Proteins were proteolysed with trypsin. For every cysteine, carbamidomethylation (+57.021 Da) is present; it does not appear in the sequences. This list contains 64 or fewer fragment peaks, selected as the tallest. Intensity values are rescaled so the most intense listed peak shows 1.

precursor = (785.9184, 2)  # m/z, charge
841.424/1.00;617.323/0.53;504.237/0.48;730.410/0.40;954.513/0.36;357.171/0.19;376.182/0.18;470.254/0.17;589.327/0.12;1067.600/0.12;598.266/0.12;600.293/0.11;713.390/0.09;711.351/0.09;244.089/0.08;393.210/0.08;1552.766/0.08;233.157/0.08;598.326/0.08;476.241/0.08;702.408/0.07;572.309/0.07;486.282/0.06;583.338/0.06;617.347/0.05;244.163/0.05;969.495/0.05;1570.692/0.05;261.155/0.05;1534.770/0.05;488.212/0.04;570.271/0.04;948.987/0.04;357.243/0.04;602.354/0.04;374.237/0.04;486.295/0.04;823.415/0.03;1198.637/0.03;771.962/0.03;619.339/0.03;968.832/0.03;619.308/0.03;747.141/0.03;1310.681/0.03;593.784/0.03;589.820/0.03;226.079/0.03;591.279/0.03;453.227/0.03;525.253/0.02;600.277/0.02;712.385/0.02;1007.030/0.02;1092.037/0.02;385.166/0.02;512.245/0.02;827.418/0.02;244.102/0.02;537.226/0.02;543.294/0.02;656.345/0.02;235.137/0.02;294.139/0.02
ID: FIDQIIPEEELPK
Estimated probability: 99%
PTMs: none; Theoretical neutral mass: 1569.8290 Da; Precursor error: -4.3 ppm; Share of listed intensity explained: 73%; Backbone bonds with an ion: 9 of 12; Precursor neutral mass: 1569.822 Da
Annotated peaks:
y7: 841.424
b5: 617.323
b4: 504.237
b6: 730.410
y8: 954.513
internal IDQ: 357.171
b3: 376.182
internal IDQI: 470.254
y10-18(2+): 589.327
y9: 1067.600
internal PEEEL: 598.266
b5-17: 600.293
b6-17: 713.390
internal DQ: 244.089
y10(2+): 598.326
a6: 702.408
y2: 244.163
b2: 261.155
y3: 357.243
y4: 486.295
y7-18: 823.415
y11: 1310.681
y10-17(2+): 589.820
y12(2+): 712.385